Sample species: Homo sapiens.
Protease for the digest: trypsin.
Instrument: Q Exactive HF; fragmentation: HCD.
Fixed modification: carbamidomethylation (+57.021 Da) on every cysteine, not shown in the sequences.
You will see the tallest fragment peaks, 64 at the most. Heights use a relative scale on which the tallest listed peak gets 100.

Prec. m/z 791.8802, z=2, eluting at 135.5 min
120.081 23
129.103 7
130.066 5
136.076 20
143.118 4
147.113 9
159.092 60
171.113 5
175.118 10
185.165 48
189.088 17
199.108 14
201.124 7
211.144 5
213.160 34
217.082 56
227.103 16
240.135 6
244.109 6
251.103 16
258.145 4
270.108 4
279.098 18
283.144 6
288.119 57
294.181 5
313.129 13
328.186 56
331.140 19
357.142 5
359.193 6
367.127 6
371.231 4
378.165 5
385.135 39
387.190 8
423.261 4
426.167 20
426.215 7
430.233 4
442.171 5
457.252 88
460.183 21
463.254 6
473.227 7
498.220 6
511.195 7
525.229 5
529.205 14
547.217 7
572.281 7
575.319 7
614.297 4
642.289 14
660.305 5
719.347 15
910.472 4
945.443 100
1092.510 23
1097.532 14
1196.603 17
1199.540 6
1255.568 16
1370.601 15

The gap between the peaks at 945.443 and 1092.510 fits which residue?
The interval measures 147.067 and matches phenylalanine (F), residue mass 147.068.

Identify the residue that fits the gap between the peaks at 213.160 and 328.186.
They sit 115.026 apart, and that matches aspartate (D) (residue mass 115.027).

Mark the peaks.
945.443 y8 | 457.252 y4 | 328.186 b3 | 185.165 a2 | 213.160 b2 | 120.081 imm. F | 1092.510 y9 | 136.076 imm. Y | 426.167 int. DYF | 279.098 int. DY | 1255.568 y10 | 227.103 int. PE | 251.103 int. DY-CO | 1370.601 y11 | 719.347 y6 | 199.108 int. PE-CO | 175.118 y1 | 572.281 y5 | 473.227 y8++ | 378.165 int. VDY | 270.108 int. DGP

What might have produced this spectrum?
LVDYFPEFDGPQR 0.99

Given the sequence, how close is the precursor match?
Using the theoretical m/z of 791.8805, one obtains an error of -0.3 ppm.

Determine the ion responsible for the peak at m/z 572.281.
m/z 572.281 corresponds to y5, i.e. the last 5 residues (DGPQR), charge 1+.

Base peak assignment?
At m/z 945.443 the ion is y8, which denotes the last 8 residues (PEFDGPQR), charge 1+.

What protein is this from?
Guanine nucleotide-binding protein subunit alpha-11 (GNA11, P29992), residues 288 to 300.